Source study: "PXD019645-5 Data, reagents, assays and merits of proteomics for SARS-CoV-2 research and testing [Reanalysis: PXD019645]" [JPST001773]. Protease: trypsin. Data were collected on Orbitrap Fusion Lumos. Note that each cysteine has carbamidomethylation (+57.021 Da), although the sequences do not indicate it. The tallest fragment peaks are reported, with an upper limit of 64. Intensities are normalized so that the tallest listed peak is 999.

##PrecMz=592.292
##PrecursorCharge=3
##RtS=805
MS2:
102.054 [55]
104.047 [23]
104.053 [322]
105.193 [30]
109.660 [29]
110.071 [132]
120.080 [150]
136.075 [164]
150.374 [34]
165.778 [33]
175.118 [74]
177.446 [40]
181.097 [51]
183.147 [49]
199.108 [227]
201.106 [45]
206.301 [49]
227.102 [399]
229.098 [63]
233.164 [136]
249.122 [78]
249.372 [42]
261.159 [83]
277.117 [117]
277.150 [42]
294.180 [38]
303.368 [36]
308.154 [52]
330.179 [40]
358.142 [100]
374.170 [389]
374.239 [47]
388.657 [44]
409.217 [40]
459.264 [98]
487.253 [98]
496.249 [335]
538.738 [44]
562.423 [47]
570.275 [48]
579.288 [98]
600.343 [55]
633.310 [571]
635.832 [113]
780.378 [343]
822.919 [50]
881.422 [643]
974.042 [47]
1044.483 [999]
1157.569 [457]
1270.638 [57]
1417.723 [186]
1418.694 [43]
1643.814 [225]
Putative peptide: MPEFILYAFHSTYR
Reliability: confident
Modifications: none | Calculated mass: 1773.8549 Da | Explained intensity: 70% | Observed mass: 1773.854 Da
Identified fragments: y1 = 175.118, y7 = 881.422, y8 = 1044.483, y9 = 1157.569, y9^2+ = 579.288, y10 = 1270.638, y10^2+ = 635.832, y11 = 1417.723, y13 = 1643.814, b2 = 229.098, b3 = 358.142, a2 = 201.106, int. PE-CO = 199.108, int. PE = 227.102, int. FI-CO = 233.164, int. EF-CO = 249.122, int. FI = 261.159, int. EF = 277.117, int. PEF = 374.170, int. FIL = 374.239, int. PEFI = 487.253, imm. E = 102.054, imm. M = 104.053, imm. H = 110.071, imm. F = 120.080, imm. Y = 136.075